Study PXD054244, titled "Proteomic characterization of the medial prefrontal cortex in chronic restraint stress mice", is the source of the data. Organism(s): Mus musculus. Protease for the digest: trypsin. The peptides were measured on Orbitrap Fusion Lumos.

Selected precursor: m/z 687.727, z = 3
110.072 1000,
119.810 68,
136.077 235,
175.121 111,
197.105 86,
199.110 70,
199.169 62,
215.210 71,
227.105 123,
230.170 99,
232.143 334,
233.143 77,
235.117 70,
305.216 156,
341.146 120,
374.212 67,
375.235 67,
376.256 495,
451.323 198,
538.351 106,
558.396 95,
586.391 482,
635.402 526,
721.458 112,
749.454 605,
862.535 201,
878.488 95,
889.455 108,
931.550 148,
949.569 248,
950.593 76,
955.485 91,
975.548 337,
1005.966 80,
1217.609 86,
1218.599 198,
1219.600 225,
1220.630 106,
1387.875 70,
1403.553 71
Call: [TMTpro]-APIYISHPENPSK[TMTpro] - confident, 99%
Mods: a TMTpro tag on the N-terminus and a TMTpro tag on K13; Elemental formula: C82[13C]14H151N19[15N]4O26; Share of listed intensity explained: 72%; Protein: Calmodulin-regulated spectrin-associated protein 3 (Camsap3, Q80VC9); Neutral mass: 2060.159 Da; Residues the ladder does not order: P2-I3, E9-N10
Fragment ions:
- y1, 451.323
- y2, 538.351
- y3, 635.402
- y5, 878.488
- y6, 975.548
- b1, 376.256
- b3, 586.391
- b4, 749.454
- b5, 862.535
- b6, 949.569
- b6-H2O, 931.550
- a3, 558.396
- a4, 721.458
- internal-PE-CO, 199.110
- internal-PE, 227.105
- internal-HP, 235.117
- internal-PEN, 341.146
- imm H, 110.072
- imm Y, 136.077
- whole tag, 305.216